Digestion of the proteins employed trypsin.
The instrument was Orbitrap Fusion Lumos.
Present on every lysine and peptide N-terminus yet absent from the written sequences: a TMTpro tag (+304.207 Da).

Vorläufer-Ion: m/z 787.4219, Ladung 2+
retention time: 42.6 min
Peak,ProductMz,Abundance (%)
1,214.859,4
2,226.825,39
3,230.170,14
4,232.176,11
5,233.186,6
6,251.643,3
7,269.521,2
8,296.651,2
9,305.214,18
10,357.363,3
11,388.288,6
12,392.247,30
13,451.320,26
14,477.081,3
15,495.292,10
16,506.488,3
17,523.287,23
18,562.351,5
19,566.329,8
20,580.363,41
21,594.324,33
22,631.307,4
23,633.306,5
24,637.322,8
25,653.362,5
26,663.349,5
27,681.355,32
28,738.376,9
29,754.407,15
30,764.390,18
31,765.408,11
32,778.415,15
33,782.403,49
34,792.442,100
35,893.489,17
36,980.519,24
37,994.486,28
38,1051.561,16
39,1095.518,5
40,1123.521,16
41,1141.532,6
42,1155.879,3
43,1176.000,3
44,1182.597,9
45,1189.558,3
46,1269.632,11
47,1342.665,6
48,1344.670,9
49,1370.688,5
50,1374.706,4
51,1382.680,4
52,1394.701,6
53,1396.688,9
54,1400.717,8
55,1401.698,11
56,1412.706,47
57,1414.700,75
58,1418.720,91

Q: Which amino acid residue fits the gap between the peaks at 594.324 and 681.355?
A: Gap 87.031: serine (S), residue mass 87.032.

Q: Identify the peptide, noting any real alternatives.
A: SMASTPDEK (99%)

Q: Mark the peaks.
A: whole tag 305.214; b1 392.247; y1 451.320; a2 495.292; b2 523.287; y2-H2O 562.351; a3 566.329; y2 580.363; b3 594.324; a4 653.362; b4-H2O 663.349; b4 681.355; a5 754.407; b5-H2O 764.390; p-H2O^2 778.415; b5 782.403; y4 792.442; y5 893.489; y6 980.519; b7 994.486; y7 1051.561; b8 1123.521; y8 1182.597

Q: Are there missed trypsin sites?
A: Count: 0.